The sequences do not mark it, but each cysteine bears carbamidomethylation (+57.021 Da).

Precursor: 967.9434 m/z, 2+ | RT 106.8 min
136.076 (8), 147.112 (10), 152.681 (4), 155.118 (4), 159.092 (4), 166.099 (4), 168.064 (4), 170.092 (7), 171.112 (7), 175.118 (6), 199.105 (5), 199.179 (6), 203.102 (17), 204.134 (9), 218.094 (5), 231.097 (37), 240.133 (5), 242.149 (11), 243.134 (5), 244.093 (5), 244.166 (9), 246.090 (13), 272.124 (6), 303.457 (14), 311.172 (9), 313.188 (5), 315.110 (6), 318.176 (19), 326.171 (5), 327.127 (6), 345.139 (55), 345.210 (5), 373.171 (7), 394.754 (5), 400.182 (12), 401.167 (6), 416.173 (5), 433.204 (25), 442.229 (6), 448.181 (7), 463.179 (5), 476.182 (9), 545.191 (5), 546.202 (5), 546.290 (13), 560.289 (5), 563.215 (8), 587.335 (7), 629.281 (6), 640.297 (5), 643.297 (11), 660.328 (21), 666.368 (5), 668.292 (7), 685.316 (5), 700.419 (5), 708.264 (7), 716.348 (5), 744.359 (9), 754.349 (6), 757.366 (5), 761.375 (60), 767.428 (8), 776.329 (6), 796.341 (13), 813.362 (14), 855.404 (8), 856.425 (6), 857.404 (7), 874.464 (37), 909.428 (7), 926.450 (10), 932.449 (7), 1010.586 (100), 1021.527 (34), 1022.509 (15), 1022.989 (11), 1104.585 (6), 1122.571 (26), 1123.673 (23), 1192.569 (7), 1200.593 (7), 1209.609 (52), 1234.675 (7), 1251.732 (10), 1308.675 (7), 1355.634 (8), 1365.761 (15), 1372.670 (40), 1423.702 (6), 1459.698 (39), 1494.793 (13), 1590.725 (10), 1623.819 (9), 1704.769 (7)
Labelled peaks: 147.112: y1 +K, 204.134: y2 +G, 318.176: y3 +N, 433.204: y4 +D, 546.290: y5 +L, 660.328: y6 +N, 761.375: y7 +T, 874.464: y8 +I, 1021.527: y9 +F, 1122.571: y10 +T, 1209.609: y11 +S, 1372.670: y12 +Y, 1459.698: y13 +S, 1590.725: y14 +M, 1704.769: y15 +N, 231.097: b2 +TE, 345.139: b3 +N, 476.182: b4 +M, 563.215: b5 +S, 416.173: y4-NH3, 643.297: y6-NH3, 744.359: y7-NH3, 1192.569: y11-NH3, 1355.634: y12-NH3, 327.127: b3-H2O, 708.264: b6-H2O, 203.102: a2, 448.181: a4, 218.094: internal NM-CO, 244.093: internal EN, 246.090: internal NM, 400.182: internal LDNG, 136.076: immonium Y
Sequences that fit: {"TENMSYSTFITNLDNGK": "near certain, 99%"}
Calculated mass: 1933.8728 Da | Mass error: -0.3 ppm | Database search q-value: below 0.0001 | Protein match: ATP-dependent zinc metalloprotease FtsH (ftsH, A0ABN3ZFS3) | Residues: 32-48
Probably mixed in: AGLAEENQIPNVILETPK, 2+, precursor 968.53. Ions: 242.149: b3, 244.166: y2, 313.188: b4, 345.210: y3, 442.229: b5, 587.335: y5, 685.316: b7, 700.419: y6, 926.450: b9, 1010.586: y9, 1123.673: y10, 1251.732: y11, 1365.761: y12

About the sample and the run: This one is from Bacillus atrophaeus ATCC 9372. The protease here was trypsin. The experiment used Q Exactive HF as its mass spectrometer.